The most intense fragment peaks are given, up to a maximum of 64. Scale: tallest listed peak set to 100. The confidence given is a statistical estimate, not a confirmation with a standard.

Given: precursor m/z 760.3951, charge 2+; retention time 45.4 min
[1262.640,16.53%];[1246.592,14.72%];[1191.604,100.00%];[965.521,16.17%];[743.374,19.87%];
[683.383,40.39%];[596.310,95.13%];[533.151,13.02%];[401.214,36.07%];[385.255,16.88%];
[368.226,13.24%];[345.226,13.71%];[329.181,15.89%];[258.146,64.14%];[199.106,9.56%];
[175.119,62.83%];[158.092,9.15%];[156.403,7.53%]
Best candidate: SGLAPEGPQPGKPER
Chance of being right: 90%
Other possibilities: none found
Mass error: -2.2 ppm; Share of listed intensity explained: 81%; Protein: 2,4-dienoyl-CoA reductase (fadH, Q5LMH7); Residues: 542-556; Residues the ladder does not order: S1-L3, P5-E6, G7-Q9, P10-K12, P13-E14
Assignments: 158.092 y1-NH3, 175.119 y1, 258.146 b3, 329.181 b4, 401.214 y3, 596.310 y11(2+), 683.383 y6, 965.521 y9, 1191.604 y11, 1262.640 y12

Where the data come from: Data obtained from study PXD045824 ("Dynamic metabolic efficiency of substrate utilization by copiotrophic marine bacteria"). Organisms in this study: Alteromonas macleodii and Ruegeria pomeroyi DSS-3. Sample conditions: strain: DSS-3; material: cells; medium: acetate. Peptides were produced with trypsin as the protease. Run on Orbitrap Fusion.